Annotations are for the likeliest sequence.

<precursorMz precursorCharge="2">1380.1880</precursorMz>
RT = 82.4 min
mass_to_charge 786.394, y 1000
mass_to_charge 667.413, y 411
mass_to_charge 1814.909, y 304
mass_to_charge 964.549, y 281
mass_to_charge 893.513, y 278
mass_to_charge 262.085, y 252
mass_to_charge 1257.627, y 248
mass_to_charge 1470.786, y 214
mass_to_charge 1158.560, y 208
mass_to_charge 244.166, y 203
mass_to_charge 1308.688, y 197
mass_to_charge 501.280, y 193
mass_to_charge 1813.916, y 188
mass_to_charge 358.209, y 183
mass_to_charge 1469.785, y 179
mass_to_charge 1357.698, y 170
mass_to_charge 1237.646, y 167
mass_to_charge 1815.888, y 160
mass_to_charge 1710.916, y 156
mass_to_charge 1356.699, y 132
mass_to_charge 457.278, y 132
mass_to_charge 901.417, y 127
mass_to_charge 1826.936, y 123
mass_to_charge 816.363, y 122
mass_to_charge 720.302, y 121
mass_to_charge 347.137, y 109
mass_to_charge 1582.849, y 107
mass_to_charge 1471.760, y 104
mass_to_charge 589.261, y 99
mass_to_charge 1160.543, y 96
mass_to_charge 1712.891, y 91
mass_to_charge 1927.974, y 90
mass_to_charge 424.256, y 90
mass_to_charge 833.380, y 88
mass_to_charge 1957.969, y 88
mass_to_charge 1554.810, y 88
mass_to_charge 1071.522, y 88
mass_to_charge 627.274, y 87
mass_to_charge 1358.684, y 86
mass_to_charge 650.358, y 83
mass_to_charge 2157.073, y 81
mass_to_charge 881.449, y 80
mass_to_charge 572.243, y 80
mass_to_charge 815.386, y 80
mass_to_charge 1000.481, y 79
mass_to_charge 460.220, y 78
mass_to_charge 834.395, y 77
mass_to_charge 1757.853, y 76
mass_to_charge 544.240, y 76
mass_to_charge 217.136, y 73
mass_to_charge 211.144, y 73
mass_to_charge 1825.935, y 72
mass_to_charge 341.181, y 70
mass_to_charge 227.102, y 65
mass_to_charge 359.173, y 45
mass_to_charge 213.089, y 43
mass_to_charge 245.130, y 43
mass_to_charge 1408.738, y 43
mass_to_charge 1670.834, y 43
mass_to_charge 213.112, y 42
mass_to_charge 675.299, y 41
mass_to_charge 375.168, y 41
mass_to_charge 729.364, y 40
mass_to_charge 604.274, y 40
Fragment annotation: 786.394 y(7); 262.085 b(2); 1257.627 y(12); 1470.786 y(14) isotope; 1158.560 y(11); 501.280 y(4); 1469.785 y(14); 1357.698 y(13) isotope; 1710.916 y(17); 1356.699 y(13); 901.417 y(8); 1826.936 y(18) isotope; 1582.849 y(15); 1071.522 y(10); 1000.481 y(9); 1825.935 y(18); 1670.834 b(17)-H2O; 375.168 b(3); 729.364 y(6); 604.274 b(6)
Sequences that fit:
1. NM(+15.99)ITGAAQMDGAILVVSAVDGPMPQTR | medium
2. NMITGAAQM(+15.99)DGAILVVSAVDGPMPQTR | very low
Localization is not certain.
Neutral mass: 2758.361 Da

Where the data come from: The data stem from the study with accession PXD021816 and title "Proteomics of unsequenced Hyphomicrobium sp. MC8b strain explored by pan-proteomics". The origin of the sample is Hyphomicrobium sp. MC8b. Recorded for this sample: strain: MC8b; material: cells; medium: mineral minimal medium; time: exponential phase; genome: PRJEB40967. Proteins were digested with trypsin. Instrument = Q Exactive HF.